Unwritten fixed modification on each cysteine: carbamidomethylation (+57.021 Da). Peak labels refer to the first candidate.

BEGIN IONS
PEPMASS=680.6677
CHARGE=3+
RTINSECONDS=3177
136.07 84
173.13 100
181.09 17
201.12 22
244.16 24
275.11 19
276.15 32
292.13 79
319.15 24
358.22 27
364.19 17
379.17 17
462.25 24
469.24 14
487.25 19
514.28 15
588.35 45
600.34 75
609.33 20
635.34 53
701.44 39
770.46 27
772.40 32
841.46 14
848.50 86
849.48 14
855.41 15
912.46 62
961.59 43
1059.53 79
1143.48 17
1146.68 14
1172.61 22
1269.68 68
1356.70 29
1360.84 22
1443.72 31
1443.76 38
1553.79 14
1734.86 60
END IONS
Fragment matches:
y16	1553.79
b2 +GD	173.13
b4 +KG	358.22
b5 +E	487.25
b5(2+)	244.16
b8 +PAD	770.46
b13(2+)	588.35
b15(2+) +EP	701.44
b5-H2O	469.24
b7-H2O(2+)	319.15
Call: GDKGEPADPGPPGEPGPRGPR
Reliability: highly likely
Modified residues: none
Formula: C86H134N28O30
Precursor mass error: -0.4 ppm
Share of listed intensity explained: 23%

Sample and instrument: Protease for the digest: trypsin. Fragment masses are of low resolution, good to about 0.5 m/z.